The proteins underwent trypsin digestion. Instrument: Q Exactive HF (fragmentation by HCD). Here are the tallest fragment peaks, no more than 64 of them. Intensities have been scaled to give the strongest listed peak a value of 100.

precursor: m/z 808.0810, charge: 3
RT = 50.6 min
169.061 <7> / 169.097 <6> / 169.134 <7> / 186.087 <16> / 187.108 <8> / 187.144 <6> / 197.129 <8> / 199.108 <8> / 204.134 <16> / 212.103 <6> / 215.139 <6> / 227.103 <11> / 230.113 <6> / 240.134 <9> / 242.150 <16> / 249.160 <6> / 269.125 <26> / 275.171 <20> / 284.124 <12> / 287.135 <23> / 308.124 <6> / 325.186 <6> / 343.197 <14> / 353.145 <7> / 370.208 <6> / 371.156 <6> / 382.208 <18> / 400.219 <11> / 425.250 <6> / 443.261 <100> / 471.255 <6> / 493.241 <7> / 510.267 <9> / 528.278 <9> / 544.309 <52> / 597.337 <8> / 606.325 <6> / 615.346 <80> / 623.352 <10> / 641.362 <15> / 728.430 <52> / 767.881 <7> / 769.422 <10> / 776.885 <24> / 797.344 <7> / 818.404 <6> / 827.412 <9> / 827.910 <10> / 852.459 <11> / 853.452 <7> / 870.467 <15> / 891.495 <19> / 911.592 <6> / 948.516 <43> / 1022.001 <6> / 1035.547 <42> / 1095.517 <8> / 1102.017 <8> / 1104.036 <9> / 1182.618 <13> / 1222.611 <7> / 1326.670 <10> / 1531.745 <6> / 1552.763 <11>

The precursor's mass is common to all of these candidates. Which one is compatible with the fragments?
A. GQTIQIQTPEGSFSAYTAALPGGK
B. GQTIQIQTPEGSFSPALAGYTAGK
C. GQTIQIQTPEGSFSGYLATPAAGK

C, GQTIQIQTPEGSFSGYLATPAAGK. Matched fragment ions of the b and y series: 15 for A, 16 for B and 22 for C.

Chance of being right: 99%
Annotated peaks:
mz,ion
169.061,b(2)-NH3
169.097,int. PA
186.087,b(2)
187.108,y(2)-NH3
187.144,int. TI-CO
197.129,int. TI-H2O
199.108,int. TP
204.134,y(2)
212.103,int. QT-H2O
215.139,int. TI
227.103,int. PE
230.113,int. QT
240.134,int. PAA
242.150,int. IQ
269.125,b(3)-H2O
275.171,y(3)
284.124,int. PEG
287.135,b(3)
308.124,int. SGY
325.186,int. QTI-H2O
343.197,int. QTI
370.208,int. QIQ
371.156,int. PEGS
382.208,b(4)-H2O
400.219,b(4)
443.261,y(5)
471.255,int. QTIQ
510.267,b(5)-H2O
528.278,b(5)
544.309,y(6)
597.337,y(7)-H2O
615.346,y(7)
623.352,b(6)-H2O
641.362,b(6)
728.430,y(8)
767.881,y(16)-H2O 2+
769.422,b(7)
776.885,y(16) 2+
818.404,y(17)-H2O 2+
827.412,y(17) 2+
827.910,y(17) 2+ 13C
852.459,b(8)-H2O
870.467,b(8)
891.495,y(9)
948.516,y(10)
1035.547,y(11)
1182.618,y(12)
1222.611,b(12)-H2O
1326.670,y(14)
1531.745,b(15)
1552.763,y(16)